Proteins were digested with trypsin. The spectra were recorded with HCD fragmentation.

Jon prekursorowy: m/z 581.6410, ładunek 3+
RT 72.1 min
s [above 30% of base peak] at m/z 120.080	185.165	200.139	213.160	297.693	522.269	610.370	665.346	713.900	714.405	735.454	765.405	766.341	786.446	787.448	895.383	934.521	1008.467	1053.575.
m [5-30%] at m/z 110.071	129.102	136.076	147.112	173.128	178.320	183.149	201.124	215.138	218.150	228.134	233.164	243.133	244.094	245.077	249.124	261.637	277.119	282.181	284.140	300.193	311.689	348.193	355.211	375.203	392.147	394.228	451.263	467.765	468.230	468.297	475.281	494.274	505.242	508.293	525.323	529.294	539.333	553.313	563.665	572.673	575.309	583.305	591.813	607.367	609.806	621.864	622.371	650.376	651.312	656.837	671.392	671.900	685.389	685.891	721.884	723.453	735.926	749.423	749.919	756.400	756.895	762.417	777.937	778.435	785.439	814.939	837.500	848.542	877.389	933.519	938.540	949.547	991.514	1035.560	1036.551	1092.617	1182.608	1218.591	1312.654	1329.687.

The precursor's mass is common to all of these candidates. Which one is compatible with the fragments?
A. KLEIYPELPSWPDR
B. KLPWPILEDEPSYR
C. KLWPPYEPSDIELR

B, sequence KLPWPILEDEPSYR.

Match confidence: 99%
Peak identities: y4 at 522.269, y4++ at 261.637, y5 at 651.312, y6 at 766.341, y7 at 895.383, y8 at 1008.467, y10 at 1218.591, y10++ at 609.806, b4 at 525.323, b5 at 622.371, b5++ at 311.689, b6 at 735.454, b7 at 848.542, b9 at 1092.617, y4-NH3 at 505.242, b4-NH3 at 508.293, int. LPWP at 494.274, immonium Y at 136.076